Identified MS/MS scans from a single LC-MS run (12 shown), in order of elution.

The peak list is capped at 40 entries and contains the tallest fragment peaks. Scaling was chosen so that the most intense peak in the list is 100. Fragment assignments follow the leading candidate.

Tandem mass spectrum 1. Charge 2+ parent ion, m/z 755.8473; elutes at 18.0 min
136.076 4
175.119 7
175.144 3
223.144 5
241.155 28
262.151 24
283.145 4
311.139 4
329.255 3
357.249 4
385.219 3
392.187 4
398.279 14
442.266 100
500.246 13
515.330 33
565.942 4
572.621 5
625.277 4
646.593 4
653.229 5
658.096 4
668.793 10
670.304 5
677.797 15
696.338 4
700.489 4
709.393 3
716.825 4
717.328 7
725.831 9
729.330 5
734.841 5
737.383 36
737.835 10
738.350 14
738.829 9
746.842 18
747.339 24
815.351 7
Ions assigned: 175.119 is y1 +R; 262.151 is y2 +S; 696.338 is y5 +RYD; 677.797 is y11++; 385.219 is b3 +RVE; 500.246 is b4 +D; 815.351 is b7 +AED; 625.277 is b10++ +RYD; 668.793 is b11++ +S; 746.842 is precursor-H2O++; 747.339 is precursor-NH3++; 136.076 is imm. Y
Best candidate: RVEDAEDRYDSR (99%)
Monoisotopic mass: 1509.6808 Da; Intensity explained: 28%; Backbone bonds with an ion: 6 of 11; Source protein: Uncharacterized protein (GCM10007049_04450, A0A918UJ09); Location: 233-244; Order not shown by the fragments: V2-E3, A5-D7, R8-D10

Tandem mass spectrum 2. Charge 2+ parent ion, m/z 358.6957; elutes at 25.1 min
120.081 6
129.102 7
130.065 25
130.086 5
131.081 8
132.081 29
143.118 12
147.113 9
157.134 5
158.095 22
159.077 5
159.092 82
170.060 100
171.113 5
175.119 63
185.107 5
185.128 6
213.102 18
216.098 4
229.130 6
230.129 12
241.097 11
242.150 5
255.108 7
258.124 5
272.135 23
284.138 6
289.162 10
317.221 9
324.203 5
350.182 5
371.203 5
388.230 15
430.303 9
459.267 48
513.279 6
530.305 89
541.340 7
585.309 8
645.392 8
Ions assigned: 175.119 is y1 +R; 388.230 is y4 +AAA; 459.267 is y5 +A; 530.305 is y6 +A; 258.124 is b2 +WA; 229.130 is y2-NH3; 371.203 is y4-NH3; 513.279 is y6-NH3; 230.129 is a2; 350.182 is precursor-NH3++; 159.092 is imm. W
Best candidate: WAAAAAR (99%)
Monoisotopic mass: 715.3766 Da; Intensity explained: 47%; Backbone bonds with an ion: 4 of 6; Order not shown by the fragments: none

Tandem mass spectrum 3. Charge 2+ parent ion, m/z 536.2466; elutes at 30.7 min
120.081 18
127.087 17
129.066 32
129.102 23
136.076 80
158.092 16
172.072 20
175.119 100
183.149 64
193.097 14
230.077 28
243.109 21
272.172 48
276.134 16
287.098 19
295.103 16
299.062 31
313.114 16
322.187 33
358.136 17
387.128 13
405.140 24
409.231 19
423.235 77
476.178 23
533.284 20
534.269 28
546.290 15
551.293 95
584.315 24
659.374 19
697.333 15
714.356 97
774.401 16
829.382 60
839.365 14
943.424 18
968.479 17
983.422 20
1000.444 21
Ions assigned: 175.119 is y1 +R; 322.187 is y2 +F; 423.235 is y3 +T; 551.293 is y4 +Q; 714.356 is y5 +Y; 829.382 is y6 +D; 943.424 is y7 +N; 1000.444 is y8 +G; 129.066 is b2 +AG; 243.109 is b3 +N; 358.136 is b4 +D; 158.092 is y1-NH3; 533.284 is y4-H2O; 534.269 is y4-NH3; 697.333 is y5-NH3; 983.422 is y8-NH3; 172.072 is internal-GN; 230.077 is internal-ND; 287.098 is internal-GND; 120.081 is imm. F; 136.076 is imm. Y
Best candidate: AGNDYQTFR (99%)
Monoisotopic mass: 1070.4781 Da; Intensity explained: 66%; Backbone bonds with an ion: 8 of 8; Source protein: non-specific serine/threonine protein kinase (PTSG_03674, F2U695); Location: 276-284; Order not shown by the fragments: none

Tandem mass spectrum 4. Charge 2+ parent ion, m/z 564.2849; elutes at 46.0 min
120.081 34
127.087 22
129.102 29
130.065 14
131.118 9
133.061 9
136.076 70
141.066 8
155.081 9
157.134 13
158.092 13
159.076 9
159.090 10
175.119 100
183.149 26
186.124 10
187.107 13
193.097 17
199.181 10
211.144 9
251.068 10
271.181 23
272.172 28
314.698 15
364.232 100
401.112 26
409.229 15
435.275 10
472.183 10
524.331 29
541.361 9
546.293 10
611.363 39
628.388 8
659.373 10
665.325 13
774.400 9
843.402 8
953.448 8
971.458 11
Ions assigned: 175.119 is y1 +R; 541.361 is y4 +PLR; 628.388 is y5 +S; 314.698 is y5++; 364.232 is y6++ +V; 401.112 is b4; 953.448 is b9; 158.092 is y1-NH3; 524.331 is y4-NH3; 611.363 is y5-NH3; 155.081 is a2; 183.149 is internal-PL-CO; 187.107 is internal-VS; 211.144 is internal-PL
Best candidate: [-17.0265]-QACDVSPLRR (90%)
Source protein: Ribosomal protein S5 (PTSG_05815, F2UCV6); Location: 152-161

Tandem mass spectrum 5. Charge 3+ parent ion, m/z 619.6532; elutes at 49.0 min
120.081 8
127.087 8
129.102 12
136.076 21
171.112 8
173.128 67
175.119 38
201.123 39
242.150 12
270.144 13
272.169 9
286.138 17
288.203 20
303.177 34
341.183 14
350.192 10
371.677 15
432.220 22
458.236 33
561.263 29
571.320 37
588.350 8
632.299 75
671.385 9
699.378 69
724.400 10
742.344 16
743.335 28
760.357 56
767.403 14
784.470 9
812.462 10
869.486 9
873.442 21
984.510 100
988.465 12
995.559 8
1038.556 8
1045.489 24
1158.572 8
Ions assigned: 175.119 is y1 +R; 303.177 is y2 +Q; 432.220 is y3 +E; 561.263 is y4 +E; 632.299 is y5 +A; 760.357 is y6 +Q; 873.442 is y7 +I; 988.465 is y8 +D; 1045.489 is y9 +G; 1158.572 is y10 +L; 458.236 is b4; 571.320 is b5 +I; 699.378 is b6 +Q; 350.192 is b6++; 812.462 is b7 +L; 869.486 is b8 +G; 984.510 is b9 +D; 742.344 is y6-H2O; 743.335 is y6-NH3; 371.677 is y6-H2O++; 671.385 is a6; 784.470 is a7; 171.112 is internal-LG; 242.150 is internal-IQ; 286.138 is internal-LGD
Best candidate: TRAEIQLGDIQAEEQR (99%)
Monoisotopic mass: 1855.9388 Da; Intensity explained: 73%; Backbone bonds with an ion: 12 of 15; Source protein: VWFA domain-containing protein (PTSG_11020, F2USG6); Location: 281-296; Order not shown by the fragments: T1-E4

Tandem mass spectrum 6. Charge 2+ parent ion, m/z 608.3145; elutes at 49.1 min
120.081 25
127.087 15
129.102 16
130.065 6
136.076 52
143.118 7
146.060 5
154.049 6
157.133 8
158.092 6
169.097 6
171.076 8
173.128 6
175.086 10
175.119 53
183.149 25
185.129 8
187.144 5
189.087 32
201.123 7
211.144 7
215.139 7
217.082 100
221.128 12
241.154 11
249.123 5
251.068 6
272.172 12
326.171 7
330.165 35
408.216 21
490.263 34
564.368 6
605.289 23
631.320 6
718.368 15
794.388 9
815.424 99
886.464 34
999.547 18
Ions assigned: 175.119 is y1 +R; 490.263 is y4 +SVE; 605.289 is y5 +D; 718.368 is y6 +I; 815.424 is y7 +P; 408.216 is y7++; 886.464 is y8 +A; 999.547 is y9 +I; 217.082 is b2 +SE; 330.165 is b3 +I; 158.092 is y1-NH3; 189.087 is a2; 157.133 is internal-IA-CO; 169.097 is internal-AP; 183.149 is internal-PI-CO; 185.129 is internal-IA; 211.144 is internal-PI; 326.171 is internal-PID
Best candidate: SEIAPIDSVER (99%)
Monoisotopic mass: 1214.6143 Da; Intensity explained: 69%; Backbone bonds with an ion: 7 of 10; Source protein: Mercuric reductase (PTSG_11349, F2UT54); Location: 172-182; Order not shown by the fragments: S1-E2, S8-E10

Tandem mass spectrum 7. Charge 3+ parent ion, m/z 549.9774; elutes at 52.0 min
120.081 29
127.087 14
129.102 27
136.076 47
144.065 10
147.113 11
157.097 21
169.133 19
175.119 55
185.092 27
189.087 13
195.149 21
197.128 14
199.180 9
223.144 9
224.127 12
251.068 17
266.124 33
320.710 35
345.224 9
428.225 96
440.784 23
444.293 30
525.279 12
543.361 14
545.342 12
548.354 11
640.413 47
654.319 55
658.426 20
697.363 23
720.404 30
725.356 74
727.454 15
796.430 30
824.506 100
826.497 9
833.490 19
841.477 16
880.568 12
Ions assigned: 175.119 is y1 +R; 345.224 is y3 +VA; 444.293 is y4 +V; 543.361 is y5 +V; 640.413 is y6 +P; 320.710 is y6++; 824.506 is y8 +PS; 428.225 is b4; 525.279 is b5 +P; 654.319 is b6 +E; 725.356 is b7 +A; 697.363 is a7; 129.102 is internal-GV-CO; 157.097 is internal-GV; 169.133 is internal-VP-CO; 185.092 is internal-PS; 197.128 is internal-VP
Best candidate: RGVDPEAVPSPVVVAR (99%)
Monoisotopic mass: 1646.9104 Da; Intensity explained: 61%; Backbone bonds with an ion: 10 of 15; Source protein: Protein transport protein Sec24C (PTSG_12763, F2UK84); Location: 312-327; Order not shown by the fragments: R1-D4, P9-S10, V14-A15

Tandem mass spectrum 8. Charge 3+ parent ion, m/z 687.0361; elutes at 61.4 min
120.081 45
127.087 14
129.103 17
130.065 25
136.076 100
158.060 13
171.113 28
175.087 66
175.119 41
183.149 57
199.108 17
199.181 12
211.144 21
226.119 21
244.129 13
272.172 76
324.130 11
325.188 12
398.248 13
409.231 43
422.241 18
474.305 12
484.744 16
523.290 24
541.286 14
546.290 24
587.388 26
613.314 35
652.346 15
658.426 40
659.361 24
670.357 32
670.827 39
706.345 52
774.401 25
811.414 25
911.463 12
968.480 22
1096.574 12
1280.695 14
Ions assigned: 175.119 is y1 +R; 474.305 is y4 +SIV; 587.388 is y5 +L; 658.426 is y6 +A; 398.248 is y7++ +H; 1096.574 is y10 +DDA; 1280.695 is y12 +AI; 244.129 is b3 +VSG; 226.119 is b3-H2O; 325.188 is b4-H2O
Best candidate: VSGVADHLAIDDAHALSIVR (90%)
Monoisotopic mass: 2058.0858 Da; Intensity explained: 18%; Backbone bonds with an ion: 8 of 19; Source protein: methylcrotonoyl-CoA carboxylase (PTSG_07824, F2UGF7); Location: 250-269; Order not shown by the fragments: V1-G3, V4-L8, A9-I10, D11-A13, S17-V19

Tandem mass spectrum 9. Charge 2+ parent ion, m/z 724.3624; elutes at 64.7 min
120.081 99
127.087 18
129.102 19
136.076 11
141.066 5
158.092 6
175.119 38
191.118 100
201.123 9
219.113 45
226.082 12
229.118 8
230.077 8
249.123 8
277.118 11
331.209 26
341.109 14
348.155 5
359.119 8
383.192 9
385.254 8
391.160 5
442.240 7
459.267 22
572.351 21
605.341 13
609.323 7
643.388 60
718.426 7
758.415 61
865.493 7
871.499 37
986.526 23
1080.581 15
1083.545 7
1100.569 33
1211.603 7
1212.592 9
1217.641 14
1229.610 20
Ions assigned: 175.119 is y1 +R; 331.209 is y3 +GV; 459.267 is y4 +Q; 572.351 is y5 +L; 643.388 is y6 +A; 758.415 is y7 +D; 871.499 is y8 +L; 986.526 is y9 +D; 1100.569 is y10 +N; 1229.610 is y11 +E; 219.113 is b2 +AF; 348.155 is b3 +E; 158.092 is y1-NH3; 442.240 is y4-NH3; 1083.545 is y10-NH3; 1211.603 is y11-H2O; 1212.592 is y11-NH3; 191.118 is a2; 201.123 is internal-DL-CO; 229.118 is internal-DL; 230.077 is internal-ND; 249.123 is internal-FE-CO; 277.118 is internal-FE; 341.109 is internal-END-H2O; 359.119 is internal-END; 391.160 is internal-FEN; 120.081 is imm. F
Best candidate: AFENDLDALQGVR (99%)
Monoisotopic mass: 1446.7103 Da; Intensity explained: 83%; Backbone bonds with an ion: 10 of 12; Source protein: Propionyl-CoA carboxylase beta chain, mitochondrial (PTSG_01235, F2U173); Location: 265-277; Order not shown by the fragments: A1-F2, G11-V12

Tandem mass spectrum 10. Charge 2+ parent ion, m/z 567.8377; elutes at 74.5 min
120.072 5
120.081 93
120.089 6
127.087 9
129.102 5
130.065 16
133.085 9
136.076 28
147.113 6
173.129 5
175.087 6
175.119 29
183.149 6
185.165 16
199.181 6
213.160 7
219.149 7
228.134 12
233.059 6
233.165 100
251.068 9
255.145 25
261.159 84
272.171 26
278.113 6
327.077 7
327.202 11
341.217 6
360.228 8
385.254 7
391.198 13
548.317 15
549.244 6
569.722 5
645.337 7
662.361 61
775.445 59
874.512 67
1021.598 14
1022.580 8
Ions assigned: 175.119 is y1 +R; 272.171 is y2 +P; 385.254 is y3 +L; 548.317 is y4 +Y; 662.361 is y5 +N; 775.445 is y6 +I; 874.512 is y7 +V; 261.159 is b2 +LF; 360.228 is b3 +V; 255.145 is y2-NH3; 645.337 is y5-NH3; 233.165 is a2; 185.165 is internal-VI-CO; 213.160 is internal-VI; 228.134 is internal-IN; 278.113 is internal-NY; 327.202 is internal-VIN; 391.198 is internal-INY; 120.081 is imm. F; 136.076 is imm. Y
Best candidate: LFVINYLPR (99%)
Monoisotopic mass: 1133.6597 Da; Intensity explained: 82%; Backbone bonds with an ion: 7 of 8; Source protein: Importin N-terminal domain-containing protein (PTSG_12057, F2U690); Location: 372-380; Order not shown by the fragments: L1-F2

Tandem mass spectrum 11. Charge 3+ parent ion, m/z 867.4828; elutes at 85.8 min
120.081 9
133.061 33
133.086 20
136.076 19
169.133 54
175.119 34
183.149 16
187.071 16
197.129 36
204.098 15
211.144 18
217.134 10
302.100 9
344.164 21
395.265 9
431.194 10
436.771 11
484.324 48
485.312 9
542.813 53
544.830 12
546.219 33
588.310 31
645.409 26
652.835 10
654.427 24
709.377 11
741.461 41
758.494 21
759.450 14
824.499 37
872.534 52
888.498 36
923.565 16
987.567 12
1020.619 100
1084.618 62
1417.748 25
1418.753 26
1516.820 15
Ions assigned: 175.119 is y1 +R; 484.324 is y4 +PIV; 654.427 is y6 +GL; 741.461 is y7 +S; 888.498 is y8 +M[+15.9949]; 987.567 is y9 +V; 1084.618 is y10 +P; 542.813 is y10++; 211.144 is b2 +LP; 395.265 is b4 +LA; 645.409 is b6 +LH; 758.494 is b7 +L; 872.534 is b8 +N; 436.771 is b8++; 1417.748 is b13; 709.377 is b13++; 1516.820 is b14 +V; 824.499 is y8-CH4SO; 923.565 is y9-CH4SO; 1020.619 is y10-CH4SO; 183.149 is a2; 169.133 is internal-VP-CO; 187.071 is internal-GE; 197.129 is internal-VP; 302.100 is internal-GED; 344.164 is internal-PVM[+15.9949]; 431.194 is internal-PFGE; 546.219 is internal-PFGED; 120.081 is imm. F; 1418.753 is b13 iso1
Best candidate: LPLALHLNPFGEDVPVM[+15.9949]SGLPIVR (99%)
Monoisotopic mass: 2599.4196 Da; Intensity explained: 84%; Backbone bonds with an ion: 13 of 23; Order not shown by the fragments: L1-P2, L3-A4, L5-H6, P9-D13, G19-L20, P21-V23

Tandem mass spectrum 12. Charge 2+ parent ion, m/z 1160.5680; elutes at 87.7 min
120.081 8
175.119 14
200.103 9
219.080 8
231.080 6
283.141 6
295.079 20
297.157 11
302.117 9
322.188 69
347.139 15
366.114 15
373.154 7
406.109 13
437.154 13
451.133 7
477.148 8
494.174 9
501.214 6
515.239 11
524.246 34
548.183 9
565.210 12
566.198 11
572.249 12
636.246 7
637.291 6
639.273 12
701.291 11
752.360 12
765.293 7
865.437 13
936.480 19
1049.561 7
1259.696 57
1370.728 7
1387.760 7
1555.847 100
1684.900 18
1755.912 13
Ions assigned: 175.119 is y1 +R; 322.188 is y2 +F; 524.246 is y4 +SD; 639.273 is y5 +D; 752.360 is y6 +L; 865.437 is y7 +L; 936.480 is y8 +A; 1049.561 is y9 +L; 1259.696 is y11 +PL; 1387.760 is y12 +Q; 1555.847 is y14 +PA; 1684.900 is y15 +E; 1755.912 is y16 +A; 200.103 is b2 +AQ; 347.139 is b3 +M[+15.9949]; 494.174 is b4 +M[+15.9949]; 565.210 is b5 +A; 636.246 is b6 +A; 765.293 is b7 +E; 1370.728 is y12-NH3; 283.141 is b3-CH4SO; 477.148 is b4-NH3; 501.214 is b5-CH4SO; 548.183 is b5-NH3; 572.249 is b6-CH4SO; 701.291 is b7-CH4SO; 219.080 is internal-M[+15.9949]A; 295.079 is internal-M[+15.9949]M[+15.9949]; 297.157 is internal-PAQ; 366.114 is internal-M[+15.9949]M[+15.9949]A; 437.154 is internal-M[+15.9949]M[+15.9949]AA; 120.081 is imm. F
Best candidate: AQM[+15.9949]M[+15.9949]AAEPAQPLLALLDSDFR (99%)
Monoisotopic mass: 2319.1239 Da; Intensity explained: 89%; Backbone bonds with an ion: 16 of 20; Source protein: Uncharacterized protein (PTSG_09450, F2UMN3); Location: 106-126; Order not shown by the fragments: A1-Q2, P8-A9, P11-L12, S18-D19

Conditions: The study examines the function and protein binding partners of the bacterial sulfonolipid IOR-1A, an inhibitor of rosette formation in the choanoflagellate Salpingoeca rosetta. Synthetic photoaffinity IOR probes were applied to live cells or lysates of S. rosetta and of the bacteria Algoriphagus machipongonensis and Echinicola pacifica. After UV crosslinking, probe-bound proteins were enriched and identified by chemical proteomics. Digested with trypsin.